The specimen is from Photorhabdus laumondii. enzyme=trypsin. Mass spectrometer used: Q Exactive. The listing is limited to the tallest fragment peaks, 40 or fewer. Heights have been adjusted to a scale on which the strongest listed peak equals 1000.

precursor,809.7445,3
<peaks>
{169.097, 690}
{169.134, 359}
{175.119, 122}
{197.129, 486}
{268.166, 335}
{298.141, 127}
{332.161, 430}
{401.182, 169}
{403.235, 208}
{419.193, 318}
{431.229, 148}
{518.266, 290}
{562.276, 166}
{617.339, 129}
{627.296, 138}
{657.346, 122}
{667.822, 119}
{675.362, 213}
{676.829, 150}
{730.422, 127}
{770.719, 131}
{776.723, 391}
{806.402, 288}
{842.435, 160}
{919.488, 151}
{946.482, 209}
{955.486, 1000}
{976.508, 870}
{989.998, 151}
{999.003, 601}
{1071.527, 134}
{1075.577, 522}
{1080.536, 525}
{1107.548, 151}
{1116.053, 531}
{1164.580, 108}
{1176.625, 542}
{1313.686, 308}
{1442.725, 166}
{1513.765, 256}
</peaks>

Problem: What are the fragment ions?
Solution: 955.486 [y17++], 976.508 [y8], 169.097 [internal PA], 999.003 [y18++], 1176.625 [y10], 1116.053 [y20++], 1080.536 [y19++], 1075.577 [y9], 197.129 [b2], 332.161 [internal PAY], 776.723 [y21+++], 169.134 [a2], 268.166 [b3], 419.193 [internal PAYS], 1313.686 [y11], 518.266 [b5], 806.402 [y6], 1513.765 [y13], 675.362 [y5], 946.482 [y17-H2O++], 403.235 [a4], 562.276 [y4], 1442.725 [y12], 842.435 [y15++], 919.488 [y7], 1107.548 [y20-NH3++], 989.998 [y18-H2O++], 676.829 [b13++], 431.229 [b4], 1071.527 [y19-H2O++], 298.141 [internal PEA], 175.119 [y1], 657.346 [y11++], 667.822 [b13-H2O++], 1164.580 [y21++]

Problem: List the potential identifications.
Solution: VPAYSPEAVAEHTVGLMLC[Carbamidomethyl]LNR
Confidence: 99%